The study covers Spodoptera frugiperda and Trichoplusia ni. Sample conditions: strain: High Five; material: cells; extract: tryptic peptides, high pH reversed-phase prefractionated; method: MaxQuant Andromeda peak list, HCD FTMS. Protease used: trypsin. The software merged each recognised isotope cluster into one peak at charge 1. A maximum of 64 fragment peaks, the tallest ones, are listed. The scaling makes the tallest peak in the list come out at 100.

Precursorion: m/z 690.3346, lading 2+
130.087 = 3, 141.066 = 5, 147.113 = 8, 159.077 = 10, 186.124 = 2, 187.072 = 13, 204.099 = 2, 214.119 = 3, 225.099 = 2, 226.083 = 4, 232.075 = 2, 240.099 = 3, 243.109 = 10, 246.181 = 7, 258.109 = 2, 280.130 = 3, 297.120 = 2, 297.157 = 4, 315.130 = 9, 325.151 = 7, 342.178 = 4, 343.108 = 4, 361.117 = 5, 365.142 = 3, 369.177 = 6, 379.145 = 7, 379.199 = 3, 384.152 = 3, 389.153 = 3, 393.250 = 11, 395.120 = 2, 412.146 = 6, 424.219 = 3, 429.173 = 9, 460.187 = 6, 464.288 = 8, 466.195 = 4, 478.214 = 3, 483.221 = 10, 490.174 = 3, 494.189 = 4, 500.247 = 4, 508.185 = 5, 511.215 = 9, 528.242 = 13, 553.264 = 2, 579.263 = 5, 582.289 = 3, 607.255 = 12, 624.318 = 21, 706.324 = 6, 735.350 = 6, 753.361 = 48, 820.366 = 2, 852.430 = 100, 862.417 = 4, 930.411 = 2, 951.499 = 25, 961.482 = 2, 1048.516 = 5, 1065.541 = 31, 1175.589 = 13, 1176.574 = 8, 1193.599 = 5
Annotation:
| m/z | ion |
|---|---|
| 130.09 | y1-NH3 |
| 147.11 | y1 |
| 159.08 | a2 |
| 186.12 | int NV-CO |
| 187.07 | b2 |
| 214.12 | int NV |
| 232.08 | int C(+57.02)A |
| 240.10 | int EQ-H2O |
| 243.11 | int QN |
| 246.18 | y2 |
| 258.11 | int EQ |
| 297.12 | b3-H2O |
| 315.13 | b3 |
| 342.18 | int QNV |
| 343.11 | int EC(+57.02)A-H2O |
| 361.12 | int EC(+57.02)A |
| 379.15 | int C(+57.02)AF |
| 393.25 | y3 |
| 412.15 | b4-NH3 |
| 429.17 | b4 |
| 460.19 | int VEC(+57.02)A |
| 464.29 | y4 |
| 478.21 | int C(+57.02)AFV |
| 500.25 | a5 |
| 508.19 | int EC(+57.02)AF |
| 511.22 | b5-NH3 |
| 528.24 | b5 |
| 624.32 | y5 |
| 735.35 | y6-H2O |
| 753.36 | y6 |
| 852.43 | y7 |
| 951.50 | y8 |
| 1048.52 | y9-NH3 |
| 1065.54 | y9 |
| 1175.59 | y10-H2O |
| 1176.57 | y10-NH3 |
| 1193.60 | y10 |
Ranking: {"GEQNVVEC(+57.02)AFVK": "confident"}
Chemical formula: C59H94N16O20S
Precursor mass error: -0.3 ppm
Explained intensity: 80%
Bonds covered: 10 of 11
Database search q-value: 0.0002
Measured neutral mass: 1378.655 Da
Residues the ladder does not order: G1-E2